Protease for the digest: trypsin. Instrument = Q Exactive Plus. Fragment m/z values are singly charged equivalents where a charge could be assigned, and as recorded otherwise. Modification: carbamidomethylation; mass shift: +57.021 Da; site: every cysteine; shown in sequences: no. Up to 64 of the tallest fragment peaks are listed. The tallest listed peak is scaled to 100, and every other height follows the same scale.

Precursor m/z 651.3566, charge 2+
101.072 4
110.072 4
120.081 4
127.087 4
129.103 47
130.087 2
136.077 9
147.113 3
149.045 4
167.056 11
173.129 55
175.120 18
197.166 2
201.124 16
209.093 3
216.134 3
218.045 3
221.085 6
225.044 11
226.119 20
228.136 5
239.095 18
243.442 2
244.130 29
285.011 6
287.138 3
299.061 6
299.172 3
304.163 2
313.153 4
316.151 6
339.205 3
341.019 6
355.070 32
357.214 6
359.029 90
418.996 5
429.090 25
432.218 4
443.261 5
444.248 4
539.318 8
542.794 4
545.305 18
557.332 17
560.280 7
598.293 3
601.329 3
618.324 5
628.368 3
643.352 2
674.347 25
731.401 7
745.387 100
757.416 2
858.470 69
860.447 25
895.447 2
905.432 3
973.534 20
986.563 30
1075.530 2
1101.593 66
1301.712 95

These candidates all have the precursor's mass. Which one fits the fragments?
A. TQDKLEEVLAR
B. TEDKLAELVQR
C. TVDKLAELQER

C
Totals of matched b and y ions: 1 for A, 1 for B and 15 for C.

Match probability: 0.99
Marked peaks:
y1	175.120
y2	304.163
y3	432.218
y4	545.305
y5	674.347
y6	745.387
y7	858.470
y8	986.563
y9	1101.593
b2	201.124
b3	316.151
b4	444.248
b5	557.332
b6	628.368
b7	757.416
y2-NH3	287.138
b5-H2O	539.318
a2	173.129
parent	1301.712
int DK-CO	216.134
int DK	244.130
int DKL	357.214
imm(Q)	101.072